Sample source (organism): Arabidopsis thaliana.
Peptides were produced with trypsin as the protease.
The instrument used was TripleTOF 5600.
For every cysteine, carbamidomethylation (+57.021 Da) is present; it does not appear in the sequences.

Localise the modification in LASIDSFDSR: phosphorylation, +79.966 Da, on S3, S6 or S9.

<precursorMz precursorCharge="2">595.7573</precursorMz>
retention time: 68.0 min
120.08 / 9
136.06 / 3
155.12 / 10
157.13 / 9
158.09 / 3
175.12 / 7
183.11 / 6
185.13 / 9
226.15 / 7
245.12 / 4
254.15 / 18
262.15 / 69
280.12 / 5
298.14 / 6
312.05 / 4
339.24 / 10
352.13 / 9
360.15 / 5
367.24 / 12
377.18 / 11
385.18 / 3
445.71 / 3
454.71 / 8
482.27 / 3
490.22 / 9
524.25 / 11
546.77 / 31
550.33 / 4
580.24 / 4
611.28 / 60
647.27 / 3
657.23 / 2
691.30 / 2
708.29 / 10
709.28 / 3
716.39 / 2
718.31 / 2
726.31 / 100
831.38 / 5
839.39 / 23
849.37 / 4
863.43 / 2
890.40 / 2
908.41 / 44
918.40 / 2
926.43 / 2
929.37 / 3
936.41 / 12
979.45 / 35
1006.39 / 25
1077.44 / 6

Ion(s) y5 at 611.28, y6 at 726.31 and y7 at 839.39: match for S3, no match for S6. Compatible with y2 at 262.15, y5 at 611.28 and y6 at 726.31: S3. Not compatible: S9. Modified at S3: LAS[Phospho]IDSFDSR.

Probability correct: 0.99
Explained peaks: 175.12 (y1); 262.15 (y2); 377.18 (y3); 524.25 (y4); 611.28 (y5); 726.31 (y6); 839.39 (y7); 1006.39 (y8); 1077.44 (y9); 185.13 (b2); 352.13 (b3); 580.24 (b5); 929.37 (b8); 158.09 (y1-NH3); 245.12 (y2-NH3); 360.15 (y3-NH3); 708.29 (y6-H2O); 709.28 (y6-NH3); 908.41 (y8-H3PO4); 454.71 (y8-H3PO4^2+); 979.45 (y9-H3PO4); 490.22 (y9-H3PO4^2+); 254.15 (b3-H3PO4); 367.24 (b4-H3PO4); 482.27 (b5-H3PO4); 831.38 (b8-H3PO4); 157.13 (a2); 546.77 (precursor-H3PO4^2+); 120.08 (Imm-F)